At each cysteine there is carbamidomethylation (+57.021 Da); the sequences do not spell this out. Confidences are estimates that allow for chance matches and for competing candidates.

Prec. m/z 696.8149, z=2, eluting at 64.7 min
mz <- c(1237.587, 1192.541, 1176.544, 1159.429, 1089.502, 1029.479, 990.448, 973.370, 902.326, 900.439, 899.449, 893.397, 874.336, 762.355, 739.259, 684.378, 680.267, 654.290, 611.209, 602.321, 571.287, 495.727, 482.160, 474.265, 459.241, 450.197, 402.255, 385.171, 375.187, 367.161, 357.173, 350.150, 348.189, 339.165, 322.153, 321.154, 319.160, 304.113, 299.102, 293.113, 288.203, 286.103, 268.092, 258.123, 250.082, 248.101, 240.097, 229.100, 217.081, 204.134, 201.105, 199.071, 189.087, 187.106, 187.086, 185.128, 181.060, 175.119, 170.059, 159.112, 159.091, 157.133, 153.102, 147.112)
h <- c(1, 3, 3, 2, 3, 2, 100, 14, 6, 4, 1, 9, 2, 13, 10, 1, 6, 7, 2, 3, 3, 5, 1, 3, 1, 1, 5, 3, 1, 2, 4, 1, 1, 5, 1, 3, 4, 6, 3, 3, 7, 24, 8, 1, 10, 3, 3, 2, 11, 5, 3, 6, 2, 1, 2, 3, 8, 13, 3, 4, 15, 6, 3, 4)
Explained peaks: {"y1": 175.119, "y2": 288.203, "y4": 474.265, "y5": 602.321, "y6": 762.355, "y7": 893.397, "y8": 990.448, "y8++": 495.727, "y10": 1176.544, "b2": 217.081, "b3": 304.113, "b2-H2O": 199.071, "b3-H2O": 286.103, "b4-H2O": 385.171, "a2": 189.087, "SV-CO internal": 159.112, "SV internal": 187.106, "PM-CO internal": 201.105, "PM internal": 229.100}
Hits:
1. ESSVPMCQGELR, probability 99%
PTMs: only the fixed ones
Molecular formula: C55H93N17O21S2
Share of listed intensity explained: 55%
Cleavages seen: 9 of 11
Measured neutral mass: 1391.615 Da
Order not shown by the fragments: E1-S2, G9-E10

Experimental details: The sample was sourced from Homo sapiens. The study asks how loss of the E3 ubiquitin ligase TRAF7, mutated in meningioma, rewires the proteome of primary meningeal cells. These shotgun proteome runs likely compare TRAF7 knockdown (shTRAF7) with GFP control knockdown (shGFP), in triplicate. Sample details: material: primary meningeal cells; extract: tryptic digest, total proteome. Proteins were cut into peptides with trypsin. Instrument of acquisition: Q Exactive HF.